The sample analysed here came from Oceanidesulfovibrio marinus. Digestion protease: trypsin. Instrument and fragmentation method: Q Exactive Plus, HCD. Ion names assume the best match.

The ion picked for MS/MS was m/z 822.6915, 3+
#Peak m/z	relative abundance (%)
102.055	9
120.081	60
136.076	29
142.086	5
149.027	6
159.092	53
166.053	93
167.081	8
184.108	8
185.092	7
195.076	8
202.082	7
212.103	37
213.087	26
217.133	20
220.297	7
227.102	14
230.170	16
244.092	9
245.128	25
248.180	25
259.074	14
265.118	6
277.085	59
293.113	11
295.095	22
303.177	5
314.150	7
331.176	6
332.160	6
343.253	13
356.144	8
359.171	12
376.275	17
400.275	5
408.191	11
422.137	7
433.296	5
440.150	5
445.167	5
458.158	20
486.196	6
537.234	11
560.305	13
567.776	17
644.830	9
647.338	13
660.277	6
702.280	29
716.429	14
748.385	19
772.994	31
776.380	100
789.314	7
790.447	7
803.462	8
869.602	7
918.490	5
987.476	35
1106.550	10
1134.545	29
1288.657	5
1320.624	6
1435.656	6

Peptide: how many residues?
Peptide length = 18 residues.

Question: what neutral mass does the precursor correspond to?
2465.053 Da [(m/z − 1.00728) × 3].

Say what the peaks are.
imm. E (102.055), imm. F (120.081), imm. Y (136.076), imm. W (159.092), y1 (166.053), int SP-H2O (167.081), int PN-CO (184.108), int SP (185.092), int NS (202.082), int PN (212.103), int PF-CO (217.133), int EP (227.102), whole tag (230.170), int DQ (244.092), int PF (245.128), int YE-CO (265.118), y2-H2O (277.085), int YE (293.113), y2 (295.095), int SPF-H2O (314.150), int SPF (332.160), b1 (343.253), int PNF (359.171), b2 (400.275), int PFY (408.191), y3-H2O (440.150), int DQNS (445.167), y3 (458.158), int PFYE (537.234), b3 (560.305), b4 (647.338), int PNFWD (660.277), y5 (702.280), a5 (748.385), b5 (776.380), y6 (789.314), b7 (987.476), a8 (1106.550), b8 (1134.545), b9 (1320.624), b10 (1435.656)

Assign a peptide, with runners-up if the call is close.
* (tmt)-IGC(cam)SEPNFWDQNSPFYEM(ox) (confidence 99%)

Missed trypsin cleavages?
The peptide contains none.

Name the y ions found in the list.
y1, y2, y3, y5 and y6.

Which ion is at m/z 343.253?
m/z 343.253 corresponds to b1, i.e. the first residue (I), charge 1+.

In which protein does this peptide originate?
cytochrome-c3 hydrogenase (DQK91_07030, A0A6P1ZIM3), residues 297 to 314.